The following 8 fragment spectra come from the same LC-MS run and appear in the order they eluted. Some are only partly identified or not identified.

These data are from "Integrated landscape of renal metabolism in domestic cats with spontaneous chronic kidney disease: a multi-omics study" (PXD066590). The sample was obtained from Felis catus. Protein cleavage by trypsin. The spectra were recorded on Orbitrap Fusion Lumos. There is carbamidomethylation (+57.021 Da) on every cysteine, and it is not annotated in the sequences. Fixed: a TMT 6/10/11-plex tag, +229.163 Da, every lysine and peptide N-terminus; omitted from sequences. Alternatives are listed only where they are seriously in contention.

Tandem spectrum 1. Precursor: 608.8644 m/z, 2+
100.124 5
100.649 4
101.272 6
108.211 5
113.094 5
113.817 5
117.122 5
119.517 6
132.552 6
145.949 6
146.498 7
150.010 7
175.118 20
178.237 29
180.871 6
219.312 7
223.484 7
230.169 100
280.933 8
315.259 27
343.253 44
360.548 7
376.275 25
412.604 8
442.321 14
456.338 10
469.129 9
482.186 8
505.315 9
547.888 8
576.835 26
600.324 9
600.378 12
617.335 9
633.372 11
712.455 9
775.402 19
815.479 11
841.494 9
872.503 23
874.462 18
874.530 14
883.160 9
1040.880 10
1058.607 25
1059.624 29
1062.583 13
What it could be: unidentified
Measured neutral mass: 1215.714 Da

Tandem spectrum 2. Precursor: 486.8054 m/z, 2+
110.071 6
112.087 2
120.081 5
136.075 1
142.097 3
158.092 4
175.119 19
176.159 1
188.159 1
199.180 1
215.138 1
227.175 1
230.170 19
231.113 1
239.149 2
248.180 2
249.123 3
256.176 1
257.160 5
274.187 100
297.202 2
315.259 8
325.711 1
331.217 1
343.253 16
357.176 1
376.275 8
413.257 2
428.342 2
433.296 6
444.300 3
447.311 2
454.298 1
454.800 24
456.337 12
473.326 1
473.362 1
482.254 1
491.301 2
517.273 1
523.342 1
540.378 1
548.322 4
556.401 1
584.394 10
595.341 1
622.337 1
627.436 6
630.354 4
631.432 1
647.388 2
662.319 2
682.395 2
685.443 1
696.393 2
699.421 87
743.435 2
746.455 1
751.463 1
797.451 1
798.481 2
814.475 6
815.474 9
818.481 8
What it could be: no reliable match
Measured neutral mass: 971.596 Da

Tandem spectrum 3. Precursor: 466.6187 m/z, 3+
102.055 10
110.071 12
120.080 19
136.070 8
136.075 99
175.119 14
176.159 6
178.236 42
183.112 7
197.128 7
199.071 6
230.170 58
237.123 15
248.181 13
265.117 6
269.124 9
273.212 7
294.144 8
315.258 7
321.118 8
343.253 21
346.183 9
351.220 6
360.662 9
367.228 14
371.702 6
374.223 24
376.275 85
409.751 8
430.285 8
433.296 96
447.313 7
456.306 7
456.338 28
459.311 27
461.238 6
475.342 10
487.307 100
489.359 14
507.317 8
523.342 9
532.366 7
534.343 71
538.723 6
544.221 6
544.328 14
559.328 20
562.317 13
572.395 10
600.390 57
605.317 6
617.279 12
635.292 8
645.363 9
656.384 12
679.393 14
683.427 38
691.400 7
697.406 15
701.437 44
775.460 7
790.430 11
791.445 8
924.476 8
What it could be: not identified
Measured neutral mass: 1396.834 Da

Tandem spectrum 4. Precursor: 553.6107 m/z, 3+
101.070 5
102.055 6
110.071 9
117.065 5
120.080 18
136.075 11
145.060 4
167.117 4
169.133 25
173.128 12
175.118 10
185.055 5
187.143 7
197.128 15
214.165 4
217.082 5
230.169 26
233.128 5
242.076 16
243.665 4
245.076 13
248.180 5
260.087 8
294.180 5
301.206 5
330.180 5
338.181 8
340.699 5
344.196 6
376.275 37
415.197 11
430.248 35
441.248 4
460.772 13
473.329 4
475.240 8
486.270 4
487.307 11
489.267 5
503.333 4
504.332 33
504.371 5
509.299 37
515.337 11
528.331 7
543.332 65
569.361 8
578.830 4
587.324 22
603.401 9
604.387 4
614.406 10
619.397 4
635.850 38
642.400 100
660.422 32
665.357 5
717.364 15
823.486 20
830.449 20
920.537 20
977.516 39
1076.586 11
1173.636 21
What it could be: no reliable match
Measured neutral mass: 1657.810 Da

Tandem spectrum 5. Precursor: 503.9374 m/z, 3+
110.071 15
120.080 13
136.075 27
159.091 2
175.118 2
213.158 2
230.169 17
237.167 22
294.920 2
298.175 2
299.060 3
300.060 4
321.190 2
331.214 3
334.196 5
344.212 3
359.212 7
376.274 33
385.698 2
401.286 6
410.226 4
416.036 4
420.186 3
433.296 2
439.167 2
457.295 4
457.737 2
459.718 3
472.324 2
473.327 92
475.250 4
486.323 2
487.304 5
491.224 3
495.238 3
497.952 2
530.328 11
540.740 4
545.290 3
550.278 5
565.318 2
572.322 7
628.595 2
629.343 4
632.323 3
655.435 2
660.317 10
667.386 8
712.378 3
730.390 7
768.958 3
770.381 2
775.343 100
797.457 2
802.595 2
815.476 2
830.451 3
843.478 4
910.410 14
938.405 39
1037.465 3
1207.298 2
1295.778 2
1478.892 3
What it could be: no reliable match
Measured neutral mass: 1508.790 Da

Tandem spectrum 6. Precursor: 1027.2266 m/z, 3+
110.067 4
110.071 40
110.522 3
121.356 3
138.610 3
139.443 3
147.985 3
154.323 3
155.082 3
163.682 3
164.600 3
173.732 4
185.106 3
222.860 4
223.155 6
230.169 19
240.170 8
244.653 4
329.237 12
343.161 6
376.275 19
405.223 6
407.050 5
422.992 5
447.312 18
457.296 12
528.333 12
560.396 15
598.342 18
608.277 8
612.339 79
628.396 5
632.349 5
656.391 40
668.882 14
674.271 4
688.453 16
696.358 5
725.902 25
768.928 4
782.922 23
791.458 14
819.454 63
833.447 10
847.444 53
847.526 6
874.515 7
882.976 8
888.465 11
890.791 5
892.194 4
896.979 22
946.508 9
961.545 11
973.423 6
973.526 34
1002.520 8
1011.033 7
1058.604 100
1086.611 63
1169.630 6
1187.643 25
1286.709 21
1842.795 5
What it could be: unassigned
Measured neutral mass: 3078.658 Da

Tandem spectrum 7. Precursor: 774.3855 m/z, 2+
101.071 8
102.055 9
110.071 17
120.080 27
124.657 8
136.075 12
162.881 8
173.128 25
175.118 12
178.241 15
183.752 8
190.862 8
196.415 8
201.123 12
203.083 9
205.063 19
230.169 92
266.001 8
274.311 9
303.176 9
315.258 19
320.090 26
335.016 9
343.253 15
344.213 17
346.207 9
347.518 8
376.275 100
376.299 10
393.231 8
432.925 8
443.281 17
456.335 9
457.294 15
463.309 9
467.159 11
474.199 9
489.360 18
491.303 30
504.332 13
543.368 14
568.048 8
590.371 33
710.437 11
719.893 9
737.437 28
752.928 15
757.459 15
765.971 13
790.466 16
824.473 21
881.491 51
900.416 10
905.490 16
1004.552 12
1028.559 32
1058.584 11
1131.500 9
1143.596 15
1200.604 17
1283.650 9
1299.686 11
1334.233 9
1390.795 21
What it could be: no reliable match
Measured neutral mass: 1546.756 Da

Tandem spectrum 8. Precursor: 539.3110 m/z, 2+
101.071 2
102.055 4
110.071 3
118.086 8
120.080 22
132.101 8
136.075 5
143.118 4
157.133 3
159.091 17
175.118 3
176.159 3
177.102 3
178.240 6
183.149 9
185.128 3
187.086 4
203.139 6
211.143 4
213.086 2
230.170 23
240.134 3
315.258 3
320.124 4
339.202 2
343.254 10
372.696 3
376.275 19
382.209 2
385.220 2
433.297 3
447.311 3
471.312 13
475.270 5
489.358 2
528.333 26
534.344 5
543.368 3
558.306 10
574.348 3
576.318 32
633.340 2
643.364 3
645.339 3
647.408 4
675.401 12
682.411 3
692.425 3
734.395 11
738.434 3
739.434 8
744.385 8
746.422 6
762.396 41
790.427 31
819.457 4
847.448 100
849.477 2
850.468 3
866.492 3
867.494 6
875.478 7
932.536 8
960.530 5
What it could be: not identified
Measured neutral mass: 1076.607 Da